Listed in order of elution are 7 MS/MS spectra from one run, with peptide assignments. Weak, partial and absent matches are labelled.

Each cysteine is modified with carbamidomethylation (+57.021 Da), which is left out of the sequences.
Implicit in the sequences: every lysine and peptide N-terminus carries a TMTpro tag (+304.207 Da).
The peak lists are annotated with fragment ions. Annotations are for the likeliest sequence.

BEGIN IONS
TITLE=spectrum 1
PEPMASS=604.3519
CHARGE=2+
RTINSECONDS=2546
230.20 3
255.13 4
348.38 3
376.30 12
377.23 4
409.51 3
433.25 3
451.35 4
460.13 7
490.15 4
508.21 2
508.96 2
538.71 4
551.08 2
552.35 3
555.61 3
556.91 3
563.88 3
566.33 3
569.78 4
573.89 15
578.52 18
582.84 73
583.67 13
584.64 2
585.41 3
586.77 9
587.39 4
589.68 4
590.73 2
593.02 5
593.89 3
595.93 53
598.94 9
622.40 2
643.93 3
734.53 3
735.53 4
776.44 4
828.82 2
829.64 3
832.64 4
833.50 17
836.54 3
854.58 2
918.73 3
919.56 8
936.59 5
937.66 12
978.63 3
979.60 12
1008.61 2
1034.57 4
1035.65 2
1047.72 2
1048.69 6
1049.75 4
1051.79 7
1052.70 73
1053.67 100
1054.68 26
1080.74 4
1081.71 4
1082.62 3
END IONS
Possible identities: no peptide assigned

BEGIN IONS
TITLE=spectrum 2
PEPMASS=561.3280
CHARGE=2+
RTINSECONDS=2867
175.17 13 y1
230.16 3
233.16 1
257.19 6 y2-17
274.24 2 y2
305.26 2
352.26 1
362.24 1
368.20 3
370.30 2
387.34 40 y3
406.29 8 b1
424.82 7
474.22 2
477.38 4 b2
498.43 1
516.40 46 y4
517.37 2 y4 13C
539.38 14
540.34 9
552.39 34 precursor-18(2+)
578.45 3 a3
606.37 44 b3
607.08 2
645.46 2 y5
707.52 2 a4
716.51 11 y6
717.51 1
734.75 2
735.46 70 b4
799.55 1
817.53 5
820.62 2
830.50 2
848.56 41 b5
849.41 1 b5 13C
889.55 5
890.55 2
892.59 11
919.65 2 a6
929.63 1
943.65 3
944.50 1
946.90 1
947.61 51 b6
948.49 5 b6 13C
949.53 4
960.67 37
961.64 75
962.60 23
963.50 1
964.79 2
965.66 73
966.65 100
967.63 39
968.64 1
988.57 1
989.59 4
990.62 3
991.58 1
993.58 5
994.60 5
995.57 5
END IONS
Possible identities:
1) TAEELVR - about even
2) TAEEIVR - about even

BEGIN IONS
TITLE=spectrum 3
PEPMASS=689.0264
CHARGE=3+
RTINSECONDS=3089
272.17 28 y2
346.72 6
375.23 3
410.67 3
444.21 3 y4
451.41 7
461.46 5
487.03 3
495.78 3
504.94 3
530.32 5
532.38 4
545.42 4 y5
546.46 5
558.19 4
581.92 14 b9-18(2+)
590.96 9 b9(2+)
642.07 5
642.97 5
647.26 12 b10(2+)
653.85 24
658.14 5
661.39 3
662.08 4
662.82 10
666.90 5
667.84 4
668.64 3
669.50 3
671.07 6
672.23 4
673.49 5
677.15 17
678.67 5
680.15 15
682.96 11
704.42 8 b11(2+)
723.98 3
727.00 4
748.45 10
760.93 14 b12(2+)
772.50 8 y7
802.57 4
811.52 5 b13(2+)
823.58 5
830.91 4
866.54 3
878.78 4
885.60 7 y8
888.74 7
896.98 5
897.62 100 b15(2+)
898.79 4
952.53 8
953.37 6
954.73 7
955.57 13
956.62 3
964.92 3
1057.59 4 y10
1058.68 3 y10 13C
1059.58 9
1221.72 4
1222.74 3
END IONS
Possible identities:
1) SYHGATSTAINLTGDPR - almost certain
Formula: C82[13C]7H142N24[15N]2O30 | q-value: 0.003 | Species: Streptomyces venezuelae

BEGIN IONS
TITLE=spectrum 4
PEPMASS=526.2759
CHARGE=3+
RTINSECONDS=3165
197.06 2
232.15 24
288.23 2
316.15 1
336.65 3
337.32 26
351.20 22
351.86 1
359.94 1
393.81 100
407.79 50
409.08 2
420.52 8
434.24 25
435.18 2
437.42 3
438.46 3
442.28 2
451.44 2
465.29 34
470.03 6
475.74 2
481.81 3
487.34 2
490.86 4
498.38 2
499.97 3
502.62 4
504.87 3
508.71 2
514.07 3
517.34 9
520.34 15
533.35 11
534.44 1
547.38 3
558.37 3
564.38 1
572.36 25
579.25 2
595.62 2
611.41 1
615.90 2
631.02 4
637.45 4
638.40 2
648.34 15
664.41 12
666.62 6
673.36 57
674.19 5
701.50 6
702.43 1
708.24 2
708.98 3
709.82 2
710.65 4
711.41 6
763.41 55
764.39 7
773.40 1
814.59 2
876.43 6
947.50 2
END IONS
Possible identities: not identified

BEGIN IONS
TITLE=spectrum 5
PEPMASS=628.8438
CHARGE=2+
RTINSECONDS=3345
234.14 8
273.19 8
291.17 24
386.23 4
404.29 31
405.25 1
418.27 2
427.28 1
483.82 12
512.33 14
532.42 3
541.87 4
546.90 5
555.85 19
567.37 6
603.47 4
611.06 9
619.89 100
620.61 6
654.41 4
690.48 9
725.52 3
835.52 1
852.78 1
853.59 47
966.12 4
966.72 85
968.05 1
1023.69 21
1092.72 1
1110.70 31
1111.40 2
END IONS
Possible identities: no reliable match

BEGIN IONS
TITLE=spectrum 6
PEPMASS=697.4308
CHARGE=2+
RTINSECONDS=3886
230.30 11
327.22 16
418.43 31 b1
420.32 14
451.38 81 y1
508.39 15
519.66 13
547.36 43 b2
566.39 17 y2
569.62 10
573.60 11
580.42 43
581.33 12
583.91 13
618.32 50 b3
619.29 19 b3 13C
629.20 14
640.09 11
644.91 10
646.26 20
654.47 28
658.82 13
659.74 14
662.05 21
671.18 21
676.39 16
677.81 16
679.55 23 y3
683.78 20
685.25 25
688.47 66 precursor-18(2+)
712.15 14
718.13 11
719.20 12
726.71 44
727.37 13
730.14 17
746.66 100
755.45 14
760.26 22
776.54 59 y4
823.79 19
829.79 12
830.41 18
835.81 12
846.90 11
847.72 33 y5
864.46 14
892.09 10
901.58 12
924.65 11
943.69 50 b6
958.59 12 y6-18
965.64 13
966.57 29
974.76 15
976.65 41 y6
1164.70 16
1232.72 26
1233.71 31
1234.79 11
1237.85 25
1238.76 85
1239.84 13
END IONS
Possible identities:
1) LEAPIDK - highly likely
Formula: C51[13C]14H110N10[15N]4O18 | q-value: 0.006

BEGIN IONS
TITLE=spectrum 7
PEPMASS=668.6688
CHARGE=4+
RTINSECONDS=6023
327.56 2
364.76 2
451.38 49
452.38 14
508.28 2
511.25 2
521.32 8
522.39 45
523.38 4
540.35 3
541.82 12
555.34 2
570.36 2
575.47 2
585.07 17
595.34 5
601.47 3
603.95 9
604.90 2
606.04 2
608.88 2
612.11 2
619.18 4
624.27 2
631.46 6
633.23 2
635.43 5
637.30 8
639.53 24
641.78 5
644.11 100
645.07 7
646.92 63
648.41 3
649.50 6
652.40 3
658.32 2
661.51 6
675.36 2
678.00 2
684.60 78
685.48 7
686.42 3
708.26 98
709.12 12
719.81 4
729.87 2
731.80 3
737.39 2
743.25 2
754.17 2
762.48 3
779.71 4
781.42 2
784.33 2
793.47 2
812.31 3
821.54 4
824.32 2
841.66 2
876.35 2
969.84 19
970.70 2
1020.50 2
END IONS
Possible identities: no confident match

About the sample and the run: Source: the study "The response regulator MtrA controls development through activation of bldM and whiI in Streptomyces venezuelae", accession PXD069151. The origin of the sample is Streptomyces venezuelae. Sample conditions: strain: NRRL B-65442; material: mycelium from agar colonies; time: 5 days; mixed channels: wild type and mtrA deletion, each on MYM agar and R2YE agar; genome: NZ_CP018074.1. The protease used was trypsin. How were the spectra acquired? On Orbitrap Eclipse, using CID. The fragment scans are low resolution (about ±0.5 m/z).